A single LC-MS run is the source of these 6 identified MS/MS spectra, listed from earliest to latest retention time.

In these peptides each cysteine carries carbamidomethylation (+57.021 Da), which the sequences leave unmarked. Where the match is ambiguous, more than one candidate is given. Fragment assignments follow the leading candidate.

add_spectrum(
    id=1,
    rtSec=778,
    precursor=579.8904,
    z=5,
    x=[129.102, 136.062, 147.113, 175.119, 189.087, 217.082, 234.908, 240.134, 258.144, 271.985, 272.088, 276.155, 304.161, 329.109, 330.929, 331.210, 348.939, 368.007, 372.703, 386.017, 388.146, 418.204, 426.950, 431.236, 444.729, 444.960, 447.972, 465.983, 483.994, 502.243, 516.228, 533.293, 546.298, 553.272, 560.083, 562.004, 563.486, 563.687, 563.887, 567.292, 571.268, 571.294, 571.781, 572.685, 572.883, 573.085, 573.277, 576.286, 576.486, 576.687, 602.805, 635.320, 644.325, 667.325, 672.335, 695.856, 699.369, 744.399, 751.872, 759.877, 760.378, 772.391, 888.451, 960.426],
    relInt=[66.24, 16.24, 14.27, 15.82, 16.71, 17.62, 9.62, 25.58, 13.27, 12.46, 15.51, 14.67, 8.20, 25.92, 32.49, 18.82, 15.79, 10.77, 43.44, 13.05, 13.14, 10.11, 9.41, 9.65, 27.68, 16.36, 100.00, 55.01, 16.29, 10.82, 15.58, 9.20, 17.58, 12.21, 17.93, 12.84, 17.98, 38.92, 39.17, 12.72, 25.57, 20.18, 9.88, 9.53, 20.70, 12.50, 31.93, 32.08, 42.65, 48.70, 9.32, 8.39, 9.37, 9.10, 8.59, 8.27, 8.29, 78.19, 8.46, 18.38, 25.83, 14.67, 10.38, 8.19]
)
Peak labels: {"y(1) +K": 147.113, "y(2) +E": 276.155, "y(4) +KE": 533.293, "y(7)++ +AEK": 431.236, "y(9)++ +DE": 553.272, "y(10)++ +V": 602.805, "y(11)++ +E": 667.325, "b(2) +EK": 258.144, "b(5) +EKE": 644.325, "y(1)-H2O": 129.102, "b(2)-H2O": 240.134, "b(9)-NH3++": 571.294, "b(10)-H2O++": 635.320, "b(11)-H2O++": 699.369, "p-H2O^5": 576.286, "p-NH3^5": 576.486, "p-NH3^5 M+1": 576.687}
Best match: EKEKEKKEEEKM[Oxidation]EVDEAEKKEEK (confidence 0.90)
Precursor error: +3.1 ppm
Taxon: Homo sapiens

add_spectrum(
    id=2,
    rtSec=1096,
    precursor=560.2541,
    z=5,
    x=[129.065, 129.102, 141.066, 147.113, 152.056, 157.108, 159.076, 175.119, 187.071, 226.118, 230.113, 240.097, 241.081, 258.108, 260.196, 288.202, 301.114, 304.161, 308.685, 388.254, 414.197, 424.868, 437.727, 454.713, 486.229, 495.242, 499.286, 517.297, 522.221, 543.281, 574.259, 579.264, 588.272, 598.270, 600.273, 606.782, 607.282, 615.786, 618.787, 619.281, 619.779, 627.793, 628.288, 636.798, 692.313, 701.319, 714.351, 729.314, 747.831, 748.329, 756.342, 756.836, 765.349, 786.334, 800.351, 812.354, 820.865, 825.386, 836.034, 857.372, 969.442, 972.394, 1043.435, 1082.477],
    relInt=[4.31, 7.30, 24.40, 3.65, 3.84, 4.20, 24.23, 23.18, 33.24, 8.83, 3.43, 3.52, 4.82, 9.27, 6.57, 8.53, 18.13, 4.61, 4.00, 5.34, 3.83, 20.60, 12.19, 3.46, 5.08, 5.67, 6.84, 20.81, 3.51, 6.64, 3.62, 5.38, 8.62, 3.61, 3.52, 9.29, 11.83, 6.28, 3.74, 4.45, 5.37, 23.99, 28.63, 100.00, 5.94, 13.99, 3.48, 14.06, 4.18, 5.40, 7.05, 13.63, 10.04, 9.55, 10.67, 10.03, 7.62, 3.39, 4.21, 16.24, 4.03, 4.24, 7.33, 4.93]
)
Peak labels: {"y(1) +R": 175.119, "y(2) +E": 304.161, "y(4)++ +RR": 308.685, "y(6)++ +EE": 437.727, "y(7)++ +D": 495.242, "y(9)++ +GE": 588.272, "y(10)++ +P": 636.798, "y(10)+++": 424.868, "y(11)++ +E": 701.319, "y(12)++ +Q": 765.349, "b(2) +AD": 187.071, "b(3) +A": 258.108, "b(11)": 1043.435, "b(11)++": 522.221, "y(1)-H2O": 157.108, "y(9)-H2O++": 579.264, "y(10)-H2O++": 627.793, "y(10)-NH3++": 628.288, "y(11)-H2O++": 692.313, "y(12)-H2O++": 756.342, "y(12)-NH3++": 756.836, "y(13)-NH3++": 820.865, "b(3)-H2O": 240.097, "a(2)": 159.076, "a(3)": 230.113, "internal AG": 129.065, "internal PQ": 226.118}
Best match: ADAGEDRVGDGPQQEPGEDEERRER (confidence 0.99)
Precursor error: +1.6 ppm
Taxon: Homo sapiens

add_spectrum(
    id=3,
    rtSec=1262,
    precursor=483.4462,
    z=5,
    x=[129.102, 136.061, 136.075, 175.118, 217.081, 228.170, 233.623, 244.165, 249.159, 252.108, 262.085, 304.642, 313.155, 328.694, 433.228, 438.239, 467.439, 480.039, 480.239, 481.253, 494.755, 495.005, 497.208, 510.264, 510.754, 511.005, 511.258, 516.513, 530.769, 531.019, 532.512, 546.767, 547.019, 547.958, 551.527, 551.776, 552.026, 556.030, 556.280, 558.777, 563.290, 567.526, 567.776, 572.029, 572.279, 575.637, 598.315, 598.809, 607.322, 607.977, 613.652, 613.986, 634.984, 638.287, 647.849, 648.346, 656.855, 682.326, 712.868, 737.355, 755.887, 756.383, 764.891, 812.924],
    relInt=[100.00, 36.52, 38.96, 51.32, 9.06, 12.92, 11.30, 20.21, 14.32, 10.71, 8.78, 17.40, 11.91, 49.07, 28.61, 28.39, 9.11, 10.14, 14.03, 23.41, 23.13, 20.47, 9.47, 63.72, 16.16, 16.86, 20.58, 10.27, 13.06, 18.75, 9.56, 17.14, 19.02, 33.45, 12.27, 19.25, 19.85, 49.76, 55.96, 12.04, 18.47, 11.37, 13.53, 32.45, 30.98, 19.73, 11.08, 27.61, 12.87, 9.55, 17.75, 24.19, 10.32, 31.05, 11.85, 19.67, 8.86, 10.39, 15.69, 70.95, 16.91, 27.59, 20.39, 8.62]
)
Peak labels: {"y(1) +R": 175.118, "y(5)++": 328.694, "y(10)++": 607.322, "y(11)++ +V": 656.855, "y(11)+++": 438.239, "y(12)+++ +E": 481.253, "y(13)++ +S": 764.891, "y(13)+++": 510.264, "y(14)+++ +L": 547.958, "y(16)+++ +NM[Oxidation]": 634.984, "b(5)": 511.258, "b(6)++ +N": 313.155, "y(9)-NH3++": 563.290, "y(10)-H2O++": 598.315, "y(10)-NH3++": 598.809, "y(11)-H2O++": 647.849, "y(11)-NH3++": 648.346, "y(12)-NH3++": 712.868, "y(13)-H2O++": 755.887, "y(13)-NH3++": 756.383, "y(14)-NH3++": 812.924, "b(6)-NH3++": 304.642, "p-NH3^5": 480.039, "p-NH3^5 M+1": 480.239}
Best match: KTGSHNM[Oxidation]LSEVANSREPIRDR (confidence 0.90)
Precursor error: +0.8 ppm
Taxon: Homo sapiens

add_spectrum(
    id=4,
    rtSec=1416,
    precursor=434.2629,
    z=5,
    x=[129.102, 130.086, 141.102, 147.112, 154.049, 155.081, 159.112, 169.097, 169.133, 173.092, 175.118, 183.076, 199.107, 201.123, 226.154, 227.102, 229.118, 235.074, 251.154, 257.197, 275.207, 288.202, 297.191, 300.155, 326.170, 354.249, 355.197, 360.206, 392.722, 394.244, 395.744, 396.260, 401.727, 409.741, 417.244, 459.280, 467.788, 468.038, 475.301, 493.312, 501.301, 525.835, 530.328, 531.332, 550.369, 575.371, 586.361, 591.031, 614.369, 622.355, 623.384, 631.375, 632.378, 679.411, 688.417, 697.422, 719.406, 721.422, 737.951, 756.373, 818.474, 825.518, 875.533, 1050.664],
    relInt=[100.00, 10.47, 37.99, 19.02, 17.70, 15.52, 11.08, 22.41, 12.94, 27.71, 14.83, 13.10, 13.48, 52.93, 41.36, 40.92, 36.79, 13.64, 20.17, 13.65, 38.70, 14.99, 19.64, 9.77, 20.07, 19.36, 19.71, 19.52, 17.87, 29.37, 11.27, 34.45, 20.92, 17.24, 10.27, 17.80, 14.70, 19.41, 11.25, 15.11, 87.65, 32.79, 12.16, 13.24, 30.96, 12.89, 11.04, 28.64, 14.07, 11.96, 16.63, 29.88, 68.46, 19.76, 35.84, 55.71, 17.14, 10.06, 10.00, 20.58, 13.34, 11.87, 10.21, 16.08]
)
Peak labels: {"y(1) +K": 147.112, "y(2) +K": 275.207, "y(4) +PE": 501.301, "y(4)++": 251.154, "y(6) +PV": 697.422, "y(7) +K": 825.518, "y(9) +PK": 1050.664, "y(9)++": 525.835, "y(10)++ +V": 575.371, "y(12)++ +PE": 688.417, "y(12)+++": 459.280, "y(13)++ +V": 737.951, "y(16)+++ +PAK": 591.031, "y(17)+++ +P": 623.384, "b(2) +VE": 229.118, "b(3) +A": 300.155, "y(1)-H2O": 129.102, "y(1)-NH3": 130.086, "y(2)-H2O": 257.197, "y(6)-H2O": 679.411, "y(11)-NH3++": 631.375, "a(2)": 201.123, "internal PAK": 297.191, "internal VPE": 326.170, "internal PKK": 354.249, "internal PEK": 355.197, "internal PPAK": 394.244, "internal PAKV": 396.260, "internal PPAKV": 493.312, "internal PKKPV": 550.369, "internal PAKVPE": 622.355}
Best match: VEAPPAKVPEVPKKPVPEKK (confidence 0.99)
Precursor error: +0.2 ppm
Taxon: Homo sapiens

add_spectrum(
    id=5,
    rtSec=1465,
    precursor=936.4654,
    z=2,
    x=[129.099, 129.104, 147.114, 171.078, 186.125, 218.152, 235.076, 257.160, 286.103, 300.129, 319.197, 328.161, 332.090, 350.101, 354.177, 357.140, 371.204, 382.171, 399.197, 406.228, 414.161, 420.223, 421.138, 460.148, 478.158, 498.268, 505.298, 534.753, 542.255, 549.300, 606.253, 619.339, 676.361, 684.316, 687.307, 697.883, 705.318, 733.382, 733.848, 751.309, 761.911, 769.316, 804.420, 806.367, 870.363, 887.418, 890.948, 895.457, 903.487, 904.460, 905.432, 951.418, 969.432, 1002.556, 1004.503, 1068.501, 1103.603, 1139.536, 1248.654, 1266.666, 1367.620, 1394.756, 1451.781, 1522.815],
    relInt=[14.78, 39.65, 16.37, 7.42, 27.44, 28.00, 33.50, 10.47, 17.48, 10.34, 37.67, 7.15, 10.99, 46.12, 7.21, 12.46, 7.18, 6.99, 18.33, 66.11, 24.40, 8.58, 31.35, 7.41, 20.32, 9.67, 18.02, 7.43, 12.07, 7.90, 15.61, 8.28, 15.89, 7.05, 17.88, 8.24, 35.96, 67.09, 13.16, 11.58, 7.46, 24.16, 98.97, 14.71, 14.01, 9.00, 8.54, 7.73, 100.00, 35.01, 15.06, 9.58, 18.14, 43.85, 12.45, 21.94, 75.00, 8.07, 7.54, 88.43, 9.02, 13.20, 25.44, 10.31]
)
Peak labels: {"y(1) +K": 147.114, "y(2) +A": 218.152, "y(3) +T": 319.197, "y(4) +S": 406.228, "y(5) +V": 505.298, "y(6) +N": 619.339, "y(7) +G": 676.361, "y(8) +G": 733.382, "y(9) +A": 804.420, "y(10) +V": 903.487, "y(11) +V": 1002.556, "y(12) +T": 1103.603, "y(13) +Y": 1266.666, "y(14) +K": 1394.756, "y(14)++": 697.883, "y(15) +G": 1451.781, "y(16) +A": 1522.815, "y(16)++": 761.911, "b(2) +M[Oxidation]S": 235.076, "b(3) +D": 350.101, "b(4) +A": 421.138, "b(5) +G": 478.158, "b(6) +K": 606.253, "b(7) +Y": 769.316, "b(8) +T": 870.363, "b(9) +V": 969.432, "b(10) +V": 1068.501, "b(10)++": 534.753, "b(11) +A": 1139.536, "b(14) +GGN": 1367.620, "b(14)++": 684.316, "b(15)++ +V": 733.848, "y(13)-H2O": 1248.654, "b(3)-CH4SO": 286.103, "b(3)-H2O": 332.090, "b(4)-CH4SO": 357.140, "b(5)-CH4SO": 414.161, "b(5)-H2O": 460.148, "b(6)-CH4SO": 542.255, "b(7)-CH4SO": 705.318, "b(7)-H2O": 751.309, "b(8)-CH4SO": 806.367, "b(9)-CH4SO": 905.432, "b(9)-H2O": 951.418, "b(10)-CH4SO": 1004.503, "p-CH4SO++": 904.460, "internal AGK": 257.160, "internal AGGN": 300.129, "internal GGNV": 328.161, "internal AGKY": 420.223}
Best match: M[Oxidation]SDAGKYTVVAGGNVSTAK (confidence 0.99)
Precursor error: +3.6 ppm
Taxon: Homo sapiens

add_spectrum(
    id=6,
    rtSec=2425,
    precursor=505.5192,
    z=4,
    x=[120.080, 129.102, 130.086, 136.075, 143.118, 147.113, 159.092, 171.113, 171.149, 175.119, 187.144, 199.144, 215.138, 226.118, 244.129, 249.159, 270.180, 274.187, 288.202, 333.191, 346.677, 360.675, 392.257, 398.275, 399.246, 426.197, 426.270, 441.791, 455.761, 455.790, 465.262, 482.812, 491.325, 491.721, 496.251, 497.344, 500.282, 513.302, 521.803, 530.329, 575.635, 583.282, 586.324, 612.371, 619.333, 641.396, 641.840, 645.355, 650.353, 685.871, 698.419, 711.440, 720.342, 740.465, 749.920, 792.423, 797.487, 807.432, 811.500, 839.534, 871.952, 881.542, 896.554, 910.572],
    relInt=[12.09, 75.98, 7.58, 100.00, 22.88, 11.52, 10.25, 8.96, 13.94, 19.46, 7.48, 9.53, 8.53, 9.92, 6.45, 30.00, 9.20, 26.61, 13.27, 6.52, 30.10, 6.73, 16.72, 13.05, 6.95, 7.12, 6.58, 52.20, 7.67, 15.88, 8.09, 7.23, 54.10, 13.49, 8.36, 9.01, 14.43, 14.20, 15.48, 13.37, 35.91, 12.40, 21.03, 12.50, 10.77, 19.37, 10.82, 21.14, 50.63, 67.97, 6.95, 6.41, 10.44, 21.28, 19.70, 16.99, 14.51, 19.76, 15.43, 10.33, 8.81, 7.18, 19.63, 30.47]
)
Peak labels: {"y(1) +R": 175.119, "y(2) +V": 274.187, "y(8)++": 465.262, "y(9)++ +L": 521.803, "y(10)++ +E": 586.324, "y(11)++ +Q": 650.353, "y(12)++ +A": 685.871, "y(13)++ +K": 749.920, "y(13)+++": 500.282, "y(14)++ +D": 807.432, "y(15)++ +E": 871.952, "y(16)+++ +L": 619.333, "y(11)-NH3++": 641.840, "a(2)": 249.159, "Imm-Y": 136.075}
Best match: YLEDKAQELARLEGEVR (confidence 0.99)
Precursor error: +2.2 ppm
Taxon: Homo sapiens

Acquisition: Sample source (organism): Homo sapiens. Conditions of this sample: clinical group: histologically normal; time: fetal; material: heart; extract: basic reversed-phase peptide fractionation; method: basic reversed-phase fractionation, LTQ Orbitrap Elite; fraction: 21. enzyme=trypsin. The fragmentation method was HCD.